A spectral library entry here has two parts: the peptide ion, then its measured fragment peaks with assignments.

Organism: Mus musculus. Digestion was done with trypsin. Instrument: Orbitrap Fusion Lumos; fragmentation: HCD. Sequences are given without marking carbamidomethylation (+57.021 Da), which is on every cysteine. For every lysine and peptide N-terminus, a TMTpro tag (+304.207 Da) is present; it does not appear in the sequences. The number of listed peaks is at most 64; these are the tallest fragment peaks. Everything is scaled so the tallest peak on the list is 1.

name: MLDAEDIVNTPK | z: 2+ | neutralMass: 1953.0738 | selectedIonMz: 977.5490
# Ion m/z|int|assignment
104.854|0.05|
108.579|0.05|
108.833|0.06|
110.071|0.06|
120.897|0.06|
121.365|0.04|
147.210|0.07|
151.599|0.06|
158.964|0.12|
159.532|0.06|
173.415|0.08|
173.424|0.06|
178.256|0.28|
178.266|0.30|
230.170|0.25|
286.283|0.07|
294.420|0.08|
305.214|0.20|whole tag
315.519|0.08|
316.112|0.08|int DAE
317.479|0.07|
318.304|0.10|
388.288|0.14|
408.260|0.13|a1
429.074|0.08|
436.255|0.30|b1
443.224|0.07|
447.093|0.08|
451.321|0.33|y1
459.041|0.08|
548.373|1.00|y2
549.339|0.10|b2
595.524|0.08|
649.424|0.10|y3
653.097|0.09|
664.367|0.30|b3
666.843|0.09|
680.003|0.08|
701.179|0.09|
763.468|0.23|y4
767.210|0.08|
786.617|0.08|
799.207|0.08|
862.535|0.10|y5
864.443|0.18|b5
894.234|0.09|
922.369|0.08|
959.070|0.09|
969.022|0.10|p-17(2+)
979.473|0.84|b6
986.708|0.08|
1092.554|0.37|b7
1191.632|0.20|b8
1198.851|0.08|
1300.359|0.09|
1305.663|0.19|b9
1613.592|0.09|
1941.582|0.10|
Assignment confidence: confident

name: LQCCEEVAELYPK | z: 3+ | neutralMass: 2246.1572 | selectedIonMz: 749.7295
# Ion m/z|int|assignment
102.055|0.07|imm(E)
120.080|0.06|
136.076|0.18|imm(Y)
158.964|0.04|
175.119|0.07|
178.053|0.05|
178.254|0.17|
178.264|0.49|
197.128|0.04|
201.087|0.07|int AE
210.025|0.07|
226.952|0.04|
230.170|0.08|
259.092|0.10|int EE
273.073|0.04|
273.683|0.05|
274.690|0.12|y2(2+)
290.081|0.05|int CE
292.130|0.04|
305.215|0.14|whole tag
340.151|0.04|
342.704|0.11|
353.699|0.06|
362.211|0.07|
388.208|0.04|
388.288|0.11|
398.754|0.05|
401.112|0.06|int CEE-18
418.299|0.12|b1
419.123|0.10|int CEE
433.714|0.05|
442.273|0.07|
450.112|0.05|int CCE
451.321|0.61|y1
452.729|0.14|
492.173|0.04|
498.233|0.08|
512.296|0.05|
546.358|0.27|b2
547.372|0.08|
548.373|1.00|y2
550.388|0.08|
553.749|0.07|
557.818|0.04|
562.756|0.22|
564.406|0.07|
612.290|0.07|
614.383|0.06|
643.855|0.07|
668.442|0.08|
692.461|0.04|
706.387|0.29|b3
711.437|0.17|y3
796.496|0.04|
862.941|0.06|
866.421|0.18|b4
898.458|0.06|
988.514|0.04|
995.462|0.14|b5
1124.505|0.45|b6
1223.573|0.11|b7
1294.608|0.05|b8
1423.653|0.04|b9
1831.799|0.04|
Assignment confidence: confident